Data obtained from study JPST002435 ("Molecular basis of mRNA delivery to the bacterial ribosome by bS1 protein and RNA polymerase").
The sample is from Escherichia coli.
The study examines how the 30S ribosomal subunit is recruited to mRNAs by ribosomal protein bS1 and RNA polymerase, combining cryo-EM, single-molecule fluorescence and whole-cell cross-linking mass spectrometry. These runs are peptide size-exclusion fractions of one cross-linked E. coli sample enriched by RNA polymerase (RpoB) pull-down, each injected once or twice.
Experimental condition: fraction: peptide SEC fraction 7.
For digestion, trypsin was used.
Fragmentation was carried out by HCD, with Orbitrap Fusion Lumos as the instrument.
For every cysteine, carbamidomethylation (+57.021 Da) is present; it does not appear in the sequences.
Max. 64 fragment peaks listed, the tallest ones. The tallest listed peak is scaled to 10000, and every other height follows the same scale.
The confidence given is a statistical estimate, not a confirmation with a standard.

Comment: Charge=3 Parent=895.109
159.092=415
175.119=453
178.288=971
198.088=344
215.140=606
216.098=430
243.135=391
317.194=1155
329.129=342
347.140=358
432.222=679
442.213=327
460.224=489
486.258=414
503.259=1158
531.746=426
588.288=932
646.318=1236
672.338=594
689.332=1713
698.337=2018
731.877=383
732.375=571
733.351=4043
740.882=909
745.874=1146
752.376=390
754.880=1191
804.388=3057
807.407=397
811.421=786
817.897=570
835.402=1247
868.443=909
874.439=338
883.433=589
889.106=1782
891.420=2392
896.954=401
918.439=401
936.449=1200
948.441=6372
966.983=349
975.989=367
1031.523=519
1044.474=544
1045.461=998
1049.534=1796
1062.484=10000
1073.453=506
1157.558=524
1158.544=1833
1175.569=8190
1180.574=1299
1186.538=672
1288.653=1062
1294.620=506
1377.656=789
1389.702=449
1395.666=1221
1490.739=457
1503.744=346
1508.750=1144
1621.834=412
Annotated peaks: y1+ +R 175.119, y3+ +AA 317.194, y4+ +D 432.222, y5+ +A 503.259, y6+ +E[Methyl] 646.318, y7+ +S 733.351, y8+ +A 804.388, y9+ +S 891.420, y10+ +G 948.441, y11+ +N 1062.484, y11++ 531.746, y12+ +I 1175.569, y12++ 588.288, y13+ +I 1288.653, y14+ +T 1389.702, y15+ +N 1503.744, y15++ 752.376, y16++ +M 817.897, y17++ +L 874.439, b2+ +IE 243.135, b4+ +KD 486.258, b5+ +W 672.338, b6+ +Y 835.402, b7+ +T 936.449, b8+ +L 1049.534, b9+ +M 1180.574, b10+ +N 1294.620, b11+ +T 1395.666, b11++ 698.337, b12+ +I 1508.750, b12++ 754.880, b13+ +I 1621.834, b13++ 811.421, b14++ +N 868.443, b15++ +G 896.954, b17++ +SA 975.989, y11-H2O+ 1044.474, y11-NH3+ 1045.461, y12-H2O+ 1157.558, y12-NH3+ 1158.544, b7-H2O+ 918.439, b8-H2O+ 1031.523, b11-H2O+ 1377.656, b11-H2O++ 689.332, b12-H2O+ 1490.739, b12-H2O++ 745.874, b17-H2O++ 966.983, a2+ 215.140, a6+ 807.407, precursor-H2O+++ 889.106, NT-H2O internal 198.088, NT internal 216.098, MNT-H2O internal 329.129, MNT internal 347.140, TLMN internal 460.224, Imm-W 159.092
Ranking: {"IEKDWYTLMNTIINGSASE[Methyl]ADAAR": "90%"}
PTMs: methylation on E19 | Molecular formula: C116H183N31O40S | Cleavages seen: 20 of 23 | Observed mass: 2682.305 Da | Order not fixed by the main ion series: I1-E2, K3-D4